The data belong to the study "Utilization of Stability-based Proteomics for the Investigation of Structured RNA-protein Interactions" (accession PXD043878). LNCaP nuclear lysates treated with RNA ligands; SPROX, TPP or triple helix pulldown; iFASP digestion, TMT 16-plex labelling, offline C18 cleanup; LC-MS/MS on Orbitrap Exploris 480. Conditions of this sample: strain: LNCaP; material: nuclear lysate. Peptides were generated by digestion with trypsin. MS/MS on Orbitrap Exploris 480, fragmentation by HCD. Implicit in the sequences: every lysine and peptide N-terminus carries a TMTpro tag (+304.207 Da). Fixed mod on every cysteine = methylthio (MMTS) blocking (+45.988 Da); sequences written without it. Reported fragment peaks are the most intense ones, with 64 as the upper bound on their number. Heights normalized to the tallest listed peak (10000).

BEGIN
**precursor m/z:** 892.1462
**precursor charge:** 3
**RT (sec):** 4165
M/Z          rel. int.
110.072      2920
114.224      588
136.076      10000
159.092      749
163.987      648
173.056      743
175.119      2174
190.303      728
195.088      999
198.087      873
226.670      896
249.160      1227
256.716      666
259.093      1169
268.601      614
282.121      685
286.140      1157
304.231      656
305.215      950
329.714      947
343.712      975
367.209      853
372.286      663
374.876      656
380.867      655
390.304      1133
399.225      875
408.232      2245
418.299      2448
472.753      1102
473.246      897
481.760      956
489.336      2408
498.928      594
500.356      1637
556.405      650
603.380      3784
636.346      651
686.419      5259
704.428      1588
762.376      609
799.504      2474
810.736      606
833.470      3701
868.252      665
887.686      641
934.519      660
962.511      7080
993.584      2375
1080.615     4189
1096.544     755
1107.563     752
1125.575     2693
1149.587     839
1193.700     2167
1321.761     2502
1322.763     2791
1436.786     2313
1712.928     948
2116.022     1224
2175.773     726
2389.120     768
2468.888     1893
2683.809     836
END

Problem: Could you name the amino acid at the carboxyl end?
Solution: Residue: arginine (R).

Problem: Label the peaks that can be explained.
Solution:
  175.119 y1
  500.356 y4
  686.419 y6
  343.712 y6++
  799.504 y7
  993.584 y9
  1080.615 y10
  1193.700 y11
  1321.761 y13
  1436.786 y14
  1712.928 y16
  418.299 b1
  489.336 b2
  603.380 b3
  704.428 b4
  833.470 b5
  962.511 b6
  1125.575 b7
  1107.563 b7-H2O
  390.304 a1
  934.519 a6
  173.056 int(DG)
  195.088 int(GH)
  259.093 int(EE)
  282.121 int(SGH)
  286.140 int(IDG)
  399.225 int(LGEV)
  110.072 H immonium
  136.076 Y immonium
  305.215 cleaved tag
  1322.763 y13 isotope

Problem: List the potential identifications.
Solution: LANTEEYIDGALSGHLGEVLIR - firm